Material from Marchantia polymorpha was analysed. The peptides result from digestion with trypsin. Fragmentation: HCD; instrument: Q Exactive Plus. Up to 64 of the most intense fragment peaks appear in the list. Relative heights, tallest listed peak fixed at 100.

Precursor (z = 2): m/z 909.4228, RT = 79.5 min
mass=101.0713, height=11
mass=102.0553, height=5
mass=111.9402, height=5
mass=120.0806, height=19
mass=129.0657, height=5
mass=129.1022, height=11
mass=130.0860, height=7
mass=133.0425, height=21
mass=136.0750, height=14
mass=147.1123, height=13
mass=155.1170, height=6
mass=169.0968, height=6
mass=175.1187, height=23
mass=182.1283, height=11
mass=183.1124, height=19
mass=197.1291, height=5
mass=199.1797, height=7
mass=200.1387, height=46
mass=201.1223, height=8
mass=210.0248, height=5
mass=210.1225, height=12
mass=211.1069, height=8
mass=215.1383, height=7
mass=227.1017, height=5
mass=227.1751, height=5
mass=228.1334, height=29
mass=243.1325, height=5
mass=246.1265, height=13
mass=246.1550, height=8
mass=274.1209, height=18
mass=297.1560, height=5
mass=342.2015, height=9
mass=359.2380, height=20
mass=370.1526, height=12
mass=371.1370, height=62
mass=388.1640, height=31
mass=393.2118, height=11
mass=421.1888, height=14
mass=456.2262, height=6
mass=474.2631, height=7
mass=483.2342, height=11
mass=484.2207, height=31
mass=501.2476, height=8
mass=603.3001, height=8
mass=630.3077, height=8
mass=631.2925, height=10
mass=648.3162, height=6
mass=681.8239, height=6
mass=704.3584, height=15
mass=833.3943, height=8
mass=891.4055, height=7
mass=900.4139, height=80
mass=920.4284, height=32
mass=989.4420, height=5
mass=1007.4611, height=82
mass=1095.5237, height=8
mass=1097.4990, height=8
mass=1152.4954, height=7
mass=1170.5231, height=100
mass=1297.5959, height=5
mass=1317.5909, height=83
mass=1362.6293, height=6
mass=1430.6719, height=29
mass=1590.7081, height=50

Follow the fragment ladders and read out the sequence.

Precursor m/z = 909.4228, charge = 2+, neutral mass = 1816.831 Da.

We read the y series from the C-terminus, starting from water plus a proton (19.018):
y1 175.1187: +156.1009 = R
y2 246.1550: +71.0363 = A
y3 359.2380: +113.0830 = L/I
y4 474.2631: +115.0251 = D
y5 603.3001: +129.0370 = E
y6 704.3584: +101.0583 = T
y7 833.3943: +129.0359 = E
y8 920.4284: +87.0341 = S
y9 1007.4611: +87.0327 = S
y10 1170.5231: +163.0620 = Y
y11 1317.5909: +147.0678 = F
y12 1430.6719: +113.0810 = L/I
y13 1590.7081: +160.0362 = C(+57.02)
Gap between the last y ion and the whole peptide (MH+): 227.13 = possibly A + R, or L/I + N, or Q + V

The b ladder begins at 1.007 (a proton) and is read from the N-terminus:
b2 228.1334: +227.1261 = possibly A + R, or L/I + N, or Q + V
b3 388.1640: +160.0306 = C(+57.02)
b4 501.2476: +113.0836 = L/I
b5 648.3162: +147.0686 = F

Reading, N- to C-terminus: (227.1261 Da)C(+57.02)LFYSSETEDLAR (unresolved stretches are given as masses). Leu and Ile weigh the same, so both are written L.

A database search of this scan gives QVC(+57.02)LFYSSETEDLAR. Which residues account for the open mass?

227.1261 = QV (calculated 227.127)
Calculated mass 1816.830 Da; observed 1816.831 Da.

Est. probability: 0.99
Ion assignments:
- a1+, 101.0713
- E immonium, 102.0553
- F immonium, 120.0806
- C(cam) immonium, 133.0425
- Y immonium, 136.0750
- y1+, 175.1187
- a2+, 200.1387
- b2-H2O+, 210.1225
- b2-NH3+, 211.1069
- b2+, 228.1334
- internal-C(+57.02)L-CO, 246.1265
- y2+, 246.1550
- internal-C(+57.02)L, 274.1209
- y3+, 359.2380
- b3-H2O+, 370.1526
- b3-NH3+, 371.1370
- b3+, 388.1640
- internal-C(+57.02)LF, 421.1888
- y4+, 474.2631
- b4-H2O+, 483.2342
- b4-NH3+, 484.2207
- b4+, 501.2476
- y5+, 603.3001
- b5-H2O+, 630.3077
- b5-NH3+, 631.2925
- b5+, 648.3162
- y6+, 704.3584
- y7+, 833.3943
- p-H2O++, 900.4139
- y8+, 920.4284
- y9-H2O+, 989.4420
- y9+, 1007.4611
- y10+, 1170.5231
- y11+, 1317.5909
- y12+, 1430.6719
- y13+, 1590.7081